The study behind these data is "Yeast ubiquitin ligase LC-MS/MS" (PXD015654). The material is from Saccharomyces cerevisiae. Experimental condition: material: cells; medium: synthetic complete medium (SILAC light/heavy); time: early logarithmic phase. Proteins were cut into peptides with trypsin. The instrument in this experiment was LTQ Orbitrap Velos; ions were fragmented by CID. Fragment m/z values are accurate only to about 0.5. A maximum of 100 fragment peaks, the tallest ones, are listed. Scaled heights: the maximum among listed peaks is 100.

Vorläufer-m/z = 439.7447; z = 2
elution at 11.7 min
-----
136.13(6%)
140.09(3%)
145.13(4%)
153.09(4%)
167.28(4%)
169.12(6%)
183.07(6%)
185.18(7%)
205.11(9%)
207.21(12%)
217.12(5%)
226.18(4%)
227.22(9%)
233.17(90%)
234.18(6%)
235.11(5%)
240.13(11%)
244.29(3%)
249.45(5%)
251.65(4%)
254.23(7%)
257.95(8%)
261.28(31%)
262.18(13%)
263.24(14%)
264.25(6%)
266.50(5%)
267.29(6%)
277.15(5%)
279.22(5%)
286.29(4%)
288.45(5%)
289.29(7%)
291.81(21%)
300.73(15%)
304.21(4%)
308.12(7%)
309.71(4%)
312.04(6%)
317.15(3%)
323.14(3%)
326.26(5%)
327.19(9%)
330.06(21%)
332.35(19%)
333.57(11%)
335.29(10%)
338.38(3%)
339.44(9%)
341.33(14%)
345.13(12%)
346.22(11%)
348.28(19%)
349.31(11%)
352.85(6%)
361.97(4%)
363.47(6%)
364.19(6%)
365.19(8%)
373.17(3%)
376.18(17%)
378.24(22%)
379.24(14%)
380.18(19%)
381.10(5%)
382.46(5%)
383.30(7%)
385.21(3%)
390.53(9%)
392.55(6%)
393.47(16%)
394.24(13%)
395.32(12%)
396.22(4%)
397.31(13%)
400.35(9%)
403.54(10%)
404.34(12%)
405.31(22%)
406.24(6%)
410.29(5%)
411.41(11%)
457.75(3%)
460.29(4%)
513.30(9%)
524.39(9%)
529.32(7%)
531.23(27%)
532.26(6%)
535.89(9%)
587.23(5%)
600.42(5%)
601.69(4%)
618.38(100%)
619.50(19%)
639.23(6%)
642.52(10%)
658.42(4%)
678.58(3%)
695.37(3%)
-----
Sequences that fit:
1. FLSPSGHK(+6.02) 0.90
Molecular formula: C34[13C]6H61N11O11 | Mass error: -0.6 ppm | Share of listed intensity explained: 28% | Bond coverage: 3 of 7 | Protein: Large ribosomal subunit protein eL32 (RPL32, P38061)
Ion assignments: 153.09 y1 | 233.17 a2 | 261.28 b2 | 348.28 b3 | 531.23 y5 | 618.38 y6 | 619.50 y6 isotope